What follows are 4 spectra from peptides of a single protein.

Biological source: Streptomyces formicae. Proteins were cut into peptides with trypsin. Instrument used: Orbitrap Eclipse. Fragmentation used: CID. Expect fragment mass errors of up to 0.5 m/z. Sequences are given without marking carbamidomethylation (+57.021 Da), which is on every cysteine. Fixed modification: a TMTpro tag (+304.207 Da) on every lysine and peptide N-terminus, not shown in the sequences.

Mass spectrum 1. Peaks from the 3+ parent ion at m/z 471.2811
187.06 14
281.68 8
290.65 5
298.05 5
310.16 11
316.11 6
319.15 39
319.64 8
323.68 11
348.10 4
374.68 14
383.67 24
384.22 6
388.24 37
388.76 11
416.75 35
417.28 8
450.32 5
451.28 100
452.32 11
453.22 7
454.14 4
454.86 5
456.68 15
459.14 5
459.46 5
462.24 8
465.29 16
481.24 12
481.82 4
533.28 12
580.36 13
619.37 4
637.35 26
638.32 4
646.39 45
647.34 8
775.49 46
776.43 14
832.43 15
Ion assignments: {"y1": 451.28, "y2": 580.36, "y2^2+": 290.65, "y3": 637.35, "y3^2+": 319.15, "y4^2+": 383.67, "b2": 533.28, "b3": 646.39, "b3^2+": 323.68, "b4": 775.49, "b4^2+": 388.24, "b5": 832.43, "b5^2+": 416.75, "b6^2+": 481.24, "y3-18": 619.37, "y4-18^2+": 374.68, "precursor-18^3+": 465.29, "y1 isotope": 452.32, "y3 isotope": 638.32, "b3 isotope": 647.34, "b4 isotope": 776.43}
Candidate sequences: {"DLLEGEK": "almost certain"}

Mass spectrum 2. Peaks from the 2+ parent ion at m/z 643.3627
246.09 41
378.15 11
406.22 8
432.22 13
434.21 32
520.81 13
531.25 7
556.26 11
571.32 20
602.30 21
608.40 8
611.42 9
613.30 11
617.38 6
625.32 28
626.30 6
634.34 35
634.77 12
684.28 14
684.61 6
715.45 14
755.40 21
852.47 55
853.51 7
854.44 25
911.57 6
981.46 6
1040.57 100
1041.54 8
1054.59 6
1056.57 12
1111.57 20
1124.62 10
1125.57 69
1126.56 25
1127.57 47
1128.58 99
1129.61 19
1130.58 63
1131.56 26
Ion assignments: {"y2": 246.09, "y4": 432.22, "y5": 531.25, "y6": 602.30, "y7": 715.45, "y8": 852.47, "b1": 434.21, "b2": 571.32, "b3": 684.28, "b4": 755.40, "b4^2+": 378.15, "b5": 854.44, "b6": 911.57, "b7": 1040.57, "b7^2+": 520.81, "b8": 1111.57, "b8^2+": 556.26, "a1": 406.22, "precursor-18^2+": 634.34, "y8 isotope": 853.51, "b7 isotope": 1041.54}
Candidate sequences: {"EHIAVGEAR": "almost certain"}

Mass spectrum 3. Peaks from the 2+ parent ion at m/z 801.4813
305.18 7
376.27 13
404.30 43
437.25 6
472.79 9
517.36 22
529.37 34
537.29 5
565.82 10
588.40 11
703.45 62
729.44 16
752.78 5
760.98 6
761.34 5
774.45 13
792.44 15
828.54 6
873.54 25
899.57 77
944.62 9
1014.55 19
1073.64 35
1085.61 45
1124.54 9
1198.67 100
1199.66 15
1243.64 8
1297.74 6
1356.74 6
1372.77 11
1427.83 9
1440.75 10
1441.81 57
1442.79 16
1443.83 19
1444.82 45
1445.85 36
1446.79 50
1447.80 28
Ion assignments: {"y5": 529.37, "y7": 729.44, "y8": 828.54, "y9": 899.57, "y10": 1014.55, "y11": 1085.61, "y12": 1198.67, "b1": 404.30, "b2": 517.36, "b3": 588.40, "b4": 703.45, "b5": 774.45, "b6": 873.54, "b7": 944.62, "b8": 1073.64, "b10": 1243.64, "b11": 1356.74, "b12": 1427.83, "a1": 376.27, "precursor-18^2+": 792.44, "y12 isotope": 1199.66}
Candidate sequences: {"VIADAVAEGLIAR": "almost certain"}

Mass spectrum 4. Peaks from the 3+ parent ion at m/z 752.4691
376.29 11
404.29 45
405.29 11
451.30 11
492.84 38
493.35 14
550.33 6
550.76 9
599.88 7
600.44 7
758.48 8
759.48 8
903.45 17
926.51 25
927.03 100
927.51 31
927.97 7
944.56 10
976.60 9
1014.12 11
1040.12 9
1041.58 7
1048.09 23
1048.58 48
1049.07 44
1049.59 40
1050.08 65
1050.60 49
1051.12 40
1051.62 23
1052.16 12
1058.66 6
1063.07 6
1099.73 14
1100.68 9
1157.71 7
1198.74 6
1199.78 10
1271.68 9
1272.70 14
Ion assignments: {"y1": 451.30, "y3^2+": 492.84, "y4": 1099.73, "y4^2+": 550.33, "y5": 1198.74, "y5^2+": 599.88, "y11^2+": 927.03, "b1": 404.29, "b5": 758.48, "b6": 944.56, "b9": 1271.68, "b11^2+": 903.45, "a1": 376.29, "b1 isotope": 405.29, "y4 isotope": 1100.68}
Candidate sequences: {"VPSAVWIVDTKK": "almost certain"}

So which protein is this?
Small ribosomal subunit protein uS2 (rpsB, A0A291QG86).

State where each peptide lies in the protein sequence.
VPSAVWIVDTKK (158-169), EHIAVGEAR (170-178), VIADAVAEGLIAR (217-229), DLLEGEK (254-260).

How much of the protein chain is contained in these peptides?
41 of the 307 residues, or 13%.